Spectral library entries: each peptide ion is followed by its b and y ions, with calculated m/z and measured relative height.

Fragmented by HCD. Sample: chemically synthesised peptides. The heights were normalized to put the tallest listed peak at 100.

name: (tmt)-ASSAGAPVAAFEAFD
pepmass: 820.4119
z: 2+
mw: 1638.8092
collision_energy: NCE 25
ions:
- [1012.562, 100, "b10"]
- [674.367, 90, "b6"]
- [870.488, 50, "b8"]
- [941.525, 45, "b9"]
- [281.113, 35, "y2"]
- [1159.631, 25, "b11"]
- [1288.673, 25, "b12"]
- [1359.711, 15, "b13"]
- [352.150, 10, "y3"]
- [546.308, 10, "b4"]
- [628.261, 10, "y5"]
- [966.457, 10, "y9"]
- [481.193, 5, "y4"]
- [603.330, 5, "b5"]

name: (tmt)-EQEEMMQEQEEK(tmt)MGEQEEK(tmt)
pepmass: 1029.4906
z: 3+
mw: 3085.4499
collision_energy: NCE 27
ions:
- [718.895, 100, "y8^2"]
- [1004.474, 86, "b12^2"]
- [376.276, 71, "y1"]
- [911.966, 71, "y11^2"]
- [948.484, 71, "y6"]
- [1069.994, 57, "b13^2"]
- [1163.026, 57, "b15^2"]
- [359.213, 43, "b1"]
- [505.318, 43, "y2"]
- [616.314, 43, "b3"]
- [745.357, 43, "b4"]
- [762.419, 43, "y4"]
- [783.416, 43, "y9^2"]
- [1079.524, 43, "y7"]
- [1356.098, 43, "b18^2"]
- [487.271, 29, "b2"]
- [634.361, 29, "y3"]
- [847.937, 29, "y10^2"]
- [876.397, 29, "b5"]
- [976.488, 29, "y12^2"]
- [1040.517, 29, "y13^2"]
- [1106.037, 29, "y14^2"]
- [1171.558, 29, "y15^2"]
- [1291.577, 29, "b17^2"]
- [1364.629, 29, "y18^2"]
- [1007.438, 14, "b6"]
- [1098.505, 14, "b14^2"]
- [1135.496, 14, "b7"]
- [1236.079, 14, "y16^2"]
- [1264.539, 14, "b8"]

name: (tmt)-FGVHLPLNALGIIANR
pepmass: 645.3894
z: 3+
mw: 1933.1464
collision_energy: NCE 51
ions:
- [533.328, 100, "b3"]
- [434.260, 98, "b2"]
- [377.239, 21, "b1"]
- [670.387, 20, "b4"]
- [175.119, 17, "y1"]
- [643.389, 15, "y6"]
- [335.697, 13, "b4^2"]
- [360.199, 5, "y3"]
- [473.283, 5, "y4"]
- [756.473, 5, "y7"]
- [941.553, 4, "y9"]
- [289.162, 3, "y2"]
- [827.510, 3, "y8"]
- [392.239, 2, "b5^2"]
- [586.367, 2, "y5"]
- [783.471, 2, "b5"]
- [1054.637, 2, "y10"]
- [322.198, 1, "y6^2"]
- [1151.690, 1, "y11"]

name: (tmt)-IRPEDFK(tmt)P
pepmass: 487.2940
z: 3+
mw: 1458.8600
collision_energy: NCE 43
ions:
- [420.742, 100, "b5^2"]
- [116.071, 50, "y1"]
- [840.478, 35, "b5"]
- [473.328, 31, "y2"]
- [343.254, 29, "b1"]
- [363.229, 24, "b4^2"]
- [620.397, 24, "y3"]
- [250.181, 15, "b2^2"]
- [987.546, 13, "b6"]
- [735.424, 9, "y4"]
- [494.277, 8, "b6^2"]
- [499.355, 8, "b2"]
- [961.519, 8, "y6"]
- [725.451, 6, "b4"]
- [864.466, 5, "y5"]
- [559.314, 3, "y7^2"]
- [298.708, 2, "b3^2"]

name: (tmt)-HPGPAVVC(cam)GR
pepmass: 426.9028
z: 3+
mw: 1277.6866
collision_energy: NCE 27
ions:
- [367.229, 100, "b1"]
- [456.740, 62, "y9^2"]
- [379.703, 60, "y7^2"]
- [491.239, 39, "y4"]
- [521.303, 39, "b3"]
- [345.200, 34, "b5^2"]
- [590.308, 34, "y5"]
- [261.155, 30, "b3^2"]
- [661.345, 22, "y6"]
- [758.398, 20, "y7"]
- [392.171, 19, "y3"]
- [394.734, 14, "b6^2"]
- [815.419, 13, "y8"]
- [232.140, 3, "y2"]
- [232.645, 3, "b2^2"]
- [246.123, 3, "y4^2"]
- [309.682, 3, "b4^2"]
- [408.213, 3, "y8^2"]
- [689.393, 3, "b5"]
- [184.118, 2, "b1^2"]
- [444.269, 2, "b7^2"]
- [788.462, 2, "b6"]
- [175.119, 1, "y1"]
- [464.282, 1, "b2"]

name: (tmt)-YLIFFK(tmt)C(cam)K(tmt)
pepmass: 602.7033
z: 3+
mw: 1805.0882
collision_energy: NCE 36
ions:
- [707.438, 100, "y7^2"]
- [506.318, 90, "b2"]
- [393.234, 87, "b1"]
- [650.896, 84, "y6^2"]
- [594.354, 81, "y5^2"]
- [619.402, 76, "b3"]
- [536.306, 57, "y2"]
- [376.276, 41, "y1"]
- [766.470, 37, "b4"]
- [520.820, 32, "y4^2"]
- [1187.701, 32, "y5"]
- [635.902, 30, "b6^2"]
- [1040.633, 25, "y4"]
- [447.286, 21, "y3^2"]
- [893.564, 21, "y3"]
- [913.539, 19, "b5"]
- [715.917, 12, "b7^2"]
- [1300.785, 4, "y6"]